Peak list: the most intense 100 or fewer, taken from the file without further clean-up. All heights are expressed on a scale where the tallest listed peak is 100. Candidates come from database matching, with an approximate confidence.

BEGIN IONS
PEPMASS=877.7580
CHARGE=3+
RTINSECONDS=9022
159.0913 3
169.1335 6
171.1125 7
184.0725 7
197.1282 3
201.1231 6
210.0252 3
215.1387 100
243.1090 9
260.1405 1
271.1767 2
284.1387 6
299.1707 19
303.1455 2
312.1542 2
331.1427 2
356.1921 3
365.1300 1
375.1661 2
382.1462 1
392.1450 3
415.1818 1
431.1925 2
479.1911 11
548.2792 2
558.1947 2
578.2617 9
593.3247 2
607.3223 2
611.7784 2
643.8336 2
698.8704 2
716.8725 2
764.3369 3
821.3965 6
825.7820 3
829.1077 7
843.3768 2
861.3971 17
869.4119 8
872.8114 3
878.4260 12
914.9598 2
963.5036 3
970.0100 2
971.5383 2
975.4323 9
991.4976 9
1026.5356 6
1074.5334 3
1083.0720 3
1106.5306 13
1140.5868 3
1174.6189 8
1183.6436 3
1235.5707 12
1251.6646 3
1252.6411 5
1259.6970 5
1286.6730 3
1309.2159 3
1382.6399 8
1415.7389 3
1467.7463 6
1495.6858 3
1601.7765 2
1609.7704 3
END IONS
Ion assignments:
215.14 → y2
375.17 → y3
548.28 → b4
821.40 → b6
991.50 → b8
1106.53 → b9
1235.57 → b10
1382.64 → b11
1609.77 → b13
869.41 → b14++
197.13 → y2-H2O
303.15 → b2-NH3
861.40 → b7-NH3
431.19 → b7-NH3++
963.50 → a8
171.11 → int LG
243.11 → int NQ
331.14 → int C[Carbamidomethyl]LG
356.19 → int INQ
365.13 → int FGC[Carbamidomethyl]
392.15 → int DEF
415.18 → int GIDE
Best hit: YREVC[Carbamidomethyl]LGIDEFINQITTFGC[Carbamidomethyl]PV (prob. 0.90)
Mods: carbamidomethylation on C5 and carbamidomethylation on C20; Explained intensity: 53%; Bond coverage: 10 of 21; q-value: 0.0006; Cleavage: one end was not made by the enzyme; Order not fixed by the main ion series: Y1-V4, C5-L6, G7-I8, I12-N13, I15-G19, P21-V22

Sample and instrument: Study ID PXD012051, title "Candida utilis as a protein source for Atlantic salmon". Source species: Salmo salar. Sample details: material: blood plasma. Digestion was done with trypsin. Mass spectrometer used: Q Exactive.